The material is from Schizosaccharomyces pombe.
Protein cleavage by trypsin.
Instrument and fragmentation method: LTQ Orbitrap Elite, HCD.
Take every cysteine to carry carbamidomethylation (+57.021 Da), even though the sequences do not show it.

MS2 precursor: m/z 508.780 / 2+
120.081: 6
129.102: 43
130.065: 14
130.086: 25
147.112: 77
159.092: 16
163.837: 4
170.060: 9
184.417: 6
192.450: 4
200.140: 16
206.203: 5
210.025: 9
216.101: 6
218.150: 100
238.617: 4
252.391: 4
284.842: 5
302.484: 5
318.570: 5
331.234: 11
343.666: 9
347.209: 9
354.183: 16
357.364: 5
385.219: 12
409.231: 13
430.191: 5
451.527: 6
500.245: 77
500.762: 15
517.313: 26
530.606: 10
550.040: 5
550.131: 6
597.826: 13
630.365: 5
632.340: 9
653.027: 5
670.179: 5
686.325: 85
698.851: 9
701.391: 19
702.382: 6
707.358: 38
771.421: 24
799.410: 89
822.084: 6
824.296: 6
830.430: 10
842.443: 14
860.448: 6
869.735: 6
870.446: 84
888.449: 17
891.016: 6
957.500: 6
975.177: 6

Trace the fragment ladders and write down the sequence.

The neutral mass calculated from the precursor m/z 508.780 and charge 2+ is 1015.545 Da.

The y series goes from the C-terminus, and its starting value is water plus a proton (19.018):
y1 147.112: +128.094 = K
y2 218.150: +71.038 = A
y3 331.234: +113.084 = L/I
y4 517.313: +186.079 = W
y5 632.340: +115.027 = D
y7 860.448: +228.108 = maybe D + L/I, or E + V, or M + P; order not shown
End of the y ladder to MH+: 156.10 = R

b series (read from the N-terminus; start 1.007, a proton):
b? 385.219: +384.212 = a gap, not read here
b? 500.245: +115.026 = D
b? 686.325: +186.080 = W
b? 799.410: +113.085 = L/I
b? 870.446: +71.036 = A
(MH+ - H2O) less the final b ion: 128.10 = K

Partial sequence: R[gap 228.108]DWLAK. Read L as L or I.

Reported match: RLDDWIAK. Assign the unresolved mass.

228.108 Da is LD, whose residues add up to 228.111.
Total: 1015.545 Da calculated, 1015.545 Da from the precursor.

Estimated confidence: 0.99
Annotation:
ion	m/z
y2	218.150
b6	799.410
b5	686.325
b7	870.446
b4	500.245
y1	147.112
y1-H2O	129.102
y4	517.313
y1-NH3	130.086
y2-H2O	200.140
imm. W	159.092
y7-H2O	842.443
b3	385.219
y3	331.234
b5^2	343.666
y5	632.340
y7	860.448